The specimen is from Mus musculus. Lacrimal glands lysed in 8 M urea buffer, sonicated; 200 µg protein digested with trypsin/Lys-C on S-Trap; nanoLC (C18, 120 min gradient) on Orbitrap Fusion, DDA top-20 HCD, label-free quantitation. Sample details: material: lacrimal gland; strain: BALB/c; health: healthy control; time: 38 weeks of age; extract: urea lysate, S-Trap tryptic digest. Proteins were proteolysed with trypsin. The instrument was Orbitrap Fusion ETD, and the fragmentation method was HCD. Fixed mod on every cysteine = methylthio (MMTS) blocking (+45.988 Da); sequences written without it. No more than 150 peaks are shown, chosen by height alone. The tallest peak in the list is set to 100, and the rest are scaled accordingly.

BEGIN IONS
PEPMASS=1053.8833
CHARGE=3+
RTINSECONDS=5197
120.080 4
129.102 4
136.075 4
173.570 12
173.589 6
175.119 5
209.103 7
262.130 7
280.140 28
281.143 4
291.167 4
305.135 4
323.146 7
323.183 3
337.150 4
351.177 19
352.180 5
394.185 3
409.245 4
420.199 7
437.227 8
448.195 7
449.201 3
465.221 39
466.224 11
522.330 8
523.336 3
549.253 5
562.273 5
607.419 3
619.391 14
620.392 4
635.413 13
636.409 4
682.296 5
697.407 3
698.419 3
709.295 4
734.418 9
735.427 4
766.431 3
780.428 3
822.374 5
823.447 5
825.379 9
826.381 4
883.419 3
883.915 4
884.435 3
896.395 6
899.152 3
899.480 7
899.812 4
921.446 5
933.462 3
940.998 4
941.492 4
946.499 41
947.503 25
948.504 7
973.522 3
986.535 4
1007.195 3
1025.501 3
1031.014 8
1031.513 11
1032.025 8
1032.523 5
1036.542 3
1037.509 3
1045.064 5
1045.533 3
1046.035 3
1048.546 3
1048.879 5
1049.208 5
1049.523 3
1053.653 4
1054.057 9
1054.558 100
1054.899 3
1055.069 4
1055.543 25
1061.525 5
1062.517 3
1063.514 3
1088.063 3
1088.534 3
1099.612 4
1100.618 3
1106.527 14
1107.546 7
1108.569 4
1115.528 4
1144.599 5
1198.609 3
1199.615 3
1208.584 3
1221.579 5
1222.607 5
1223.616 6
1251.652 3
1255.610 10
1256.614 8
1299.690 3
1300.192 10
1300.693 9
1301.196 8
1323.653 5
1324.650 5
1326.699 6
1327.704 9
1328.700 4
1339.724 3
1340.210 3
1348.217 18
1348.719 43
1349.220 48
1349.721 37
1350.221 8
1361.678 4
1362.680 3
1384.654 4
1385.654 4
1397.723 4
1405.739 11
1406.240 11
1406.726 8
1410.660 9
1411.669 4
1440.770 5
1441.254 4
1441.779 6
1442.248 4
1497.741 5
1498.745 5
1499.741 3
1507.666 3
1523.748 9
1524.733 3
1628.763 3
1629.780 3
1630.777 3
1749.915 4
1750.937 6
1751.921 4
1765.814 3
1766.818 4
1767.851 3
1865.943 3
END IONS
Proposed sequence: AAHANPPTLLLPVVHMLEGHDPDDLAFLR, 0.99
Modifications: none | Formula: C143H223N39O40S | Monoisotopic mass: 3158.6335 Da | Precursor error: -1.7 ppm | Share of listed intensity explained: 49% | Protein match: Mannosyl-oligosaccharide glucosidase (Mogs, Q80UM7) | Location: 504-532 | Protein's organism: Mus musculus | Precursor neutral mass: 3158.628 Da | Stretches of unproven order: A1-H3, P7-L9, P12-V14, G19-H20, P22-D23, L25-L28
Matched peaks: 120.080 is imm(F); 175.119 is y_1; 262.130 is b_3-H2O; 280.140 is b_3; 281.143 is b_3 isotope; 323.146 is internal HAN; 323.183 is a_4; 351.177 is b_4; 352.180 is b_4 isotope; 394.185 is internal AHAN; 409.245 is internal PPTL; 420.199 is internal HANP; 437.227 is b_9^2+; 448.195 is b_5-NH3; 449.201 is b_5-NH3 isotope; 465.221 is b_5; 466.224 is b_5 isotope; 522.330 is internal PPTLL; 523.336 is internal PPTLL isotope; 562.273 is b_6; 619.391 is y_5; 620.392 is y_5 isotope; 635.413 is internal PPTLLL; 734.418 is y_6; 735.427 is y_6 isotope; 766.431 is b_15^2+; 823.447 is b_16-NH3^2+; 883.419 is y_15^2+; 883.915 is y_15^2+ isotope; 946.499 is y_8; 947.503 is y_8 isotope; 948.504 is y_8 2nd isotope; 986.535 is b_10; 1031.014 is y_18^2+; 1031.513 is y_18^2+ isotope; 1061.525 is y_9; 1099.612 is b_11; 1100.618 is b_11 isotope; 1255.610 is y_11; 1256.614 is y_11 isotope; 1299.690 is y_23^2+; 1348.217 is y_24^2+; 1348.719 is y_24^2+ isotope; 1349.220 is y_24^2+ 2nd isotope; 1349.721 is y_24^2+ 3rd isotope; 1384.654 is y_12; 1385.654 is y_12 isotope; 1440.770 is y_26^2+; 1497.741 is y_13; 1498.745 is y_13 isotope; 1499.741 is y_13 2nd isotope; 1628.763 is y_14; 1629.780 is y_14 isotope; 1630.777 is y_14 2nd isotope; 1765.814 is y_15; 1766.818 is y_15 isotope